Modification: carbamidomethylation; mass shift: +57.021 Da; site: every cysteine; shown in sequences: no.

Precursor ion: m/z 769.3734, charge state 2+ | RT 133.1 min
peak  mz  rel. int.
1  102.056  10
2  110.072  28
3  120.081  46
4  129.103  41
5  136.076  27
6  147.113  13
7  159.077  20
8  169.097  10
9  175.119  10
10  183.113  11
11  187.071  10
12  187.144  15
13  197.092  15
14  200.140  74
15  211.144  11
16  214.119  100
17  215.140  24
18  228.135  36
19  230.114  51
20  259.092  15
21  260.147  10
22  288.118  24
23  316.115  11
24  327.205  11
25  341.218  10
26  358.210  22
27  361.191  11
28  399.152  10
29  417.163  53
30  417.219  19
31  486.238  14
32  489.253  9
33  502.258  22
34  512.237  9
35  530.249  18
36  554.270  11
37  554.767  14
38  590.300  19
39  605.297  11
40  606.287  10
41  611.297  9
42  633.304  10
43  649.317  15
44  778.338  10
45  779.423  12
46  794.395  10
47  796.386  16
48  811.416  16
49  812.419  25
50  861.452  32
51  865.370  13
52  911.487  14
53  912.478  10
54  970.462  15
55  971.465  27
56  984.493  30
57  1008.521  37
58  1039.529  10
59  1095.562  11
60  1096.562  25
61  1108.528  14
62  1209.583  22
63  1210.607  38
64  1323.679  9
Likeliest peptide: TGEEIFGTITMKPN
Chance of being right: 90%
PTMs: none
Chemical formula: C67H108N16O23S
Monoisotopic mass: 1536.7494 Da
Matched intensity: 29%
From protein: type I protein arginine methyltransferase (prmt1, A0A292SXQ0)
Observed mass: 1536.732 Da
Termini: one end was not made by the enzyme
Residues whose order the peaks leave open: T1-G2, G7-I9, P13-N14
Fragment matches:
immonium E	102.056
immonium F	120.081
b2	159.077
y2	230.114
b3	288.118
int GEE	316.115
y3	358.210
int TMK	361.191
b4-H2O	399.152
b4	417.163
y4	489.253
b5-H2O	512.237
b5	530.249
y5	590.300
y8	861.452
y9	1008.521

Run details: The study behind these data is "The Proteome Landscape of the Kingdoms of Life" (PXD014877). Recorded for this sample: organism: Gallus gallus; fraction: high-pH fraction 7. Digestion enzyme: trypsin. The fragmentation method was HCD, and the measurements were made on Q Exactive.